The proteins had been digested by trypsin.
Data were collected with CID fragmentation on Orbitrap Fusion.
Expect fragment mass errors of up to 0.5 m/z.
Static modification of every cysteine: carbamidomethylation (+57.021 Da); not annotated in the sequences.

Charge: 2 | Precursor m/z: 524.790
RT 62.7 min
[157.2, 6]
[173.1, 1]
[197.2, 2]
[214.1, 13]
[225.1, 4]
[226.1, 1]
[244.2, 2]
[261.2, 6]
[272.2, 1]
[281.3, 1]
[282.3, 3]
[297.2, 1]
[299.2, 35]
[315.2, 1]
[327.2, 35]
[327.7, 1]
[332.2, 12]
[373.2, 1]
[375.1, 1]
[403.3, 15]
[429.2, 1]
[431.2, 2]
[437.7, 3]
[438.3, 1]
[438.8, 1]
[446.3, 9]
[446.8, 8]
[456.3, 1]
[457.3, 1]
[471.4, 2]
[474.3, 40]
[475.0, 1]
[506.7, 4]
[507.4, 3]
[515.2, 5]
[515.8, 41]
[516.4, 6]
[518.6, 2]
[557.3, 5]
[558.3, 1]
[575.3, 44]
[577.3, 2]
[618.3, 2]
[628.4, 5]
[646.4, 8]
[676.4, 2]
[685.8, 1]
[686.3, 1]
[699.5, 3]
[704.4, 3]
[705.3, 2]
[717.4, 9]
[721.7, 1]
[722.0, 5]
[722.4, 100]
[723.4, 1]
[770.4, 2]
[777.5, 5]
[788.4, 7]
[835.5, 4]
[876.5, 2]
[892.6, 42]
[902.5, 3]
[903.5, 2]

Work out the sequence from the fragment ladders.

The neutral mass is 1047.565 Da for the 2+ precursor at m/z 524.790.

y series, C-terminal end first, starting from the mass of water plus a proton (19.018):
y2 261.2: +242.2 = possibly E + L/I, or K/Q + N (order not shown)
y3 332.2: +71.0 = A
y4 403.3: +71.1 = A
y5 474.3: +71.0 = A
y6 575.3: +101.0 = T
y7 722.4: +147.1 = F
y8 835.5: +113.1 = L/I
y9 892.6: +57.1 = G
Delta (MH+ - last y): 156.0 = possibly R, or G + V (order not shown)

b ladder, read from the N-terminal end, beginning with a proton (1.007):
b 157.2: +156.2 = possibly R, or G + V (order not shown)
b 214.1: +56.9 = G
b 327.2: +113.1 = L/I
b 646.4: +319.2 = possibly R + Y (order not shown)
b 717.4: +71.0 = A
b 788.4: +71.0 = A
b 902.5: +114.1 = N
From: last b ion; to: whole peptide (MH+ - H2O); difference: 128.1 = K/Q

These steps get as far as [156.2 Da]GLFTAAAN(K/Q), leaving the gaps open. Any L could be I.

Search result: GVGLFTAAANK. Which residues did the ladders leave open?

GV accounts for the 156.2 gap (calc. 156.090).
Its calculated mass is 1047.571 Da, and the precursor gives 1047.565.

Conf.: 0.99
Assignments:
m/z 157.2: b2
m/z 214.1: b3
m/z 261.2: y2
m/z 299.2: a4
m/z 327.2: b4
m/z 332.2: y3
m/z 403.3: y4
m/z 446.3: a5
m/z 446.8: y9 2+
m/z 474.3: y5
m/z 515.8: precursor-H2O 2+
m/z 575.3: y6
m/z 628.4: b7-H2O
m/z 646.4: b7
m/z 699.5: b8-H2O
m/z 704.4: y7-H2O
m/z 717.4: b8
m/z 722.4: y7
m/z 723.4: y7 M+1
m/z 770.4: b9-H2O
m/z 788.4: b9
m/z 835.5: y8
m/z 892.6: y9
m/z 902.5: b10
m/z 903.5: b10 M+1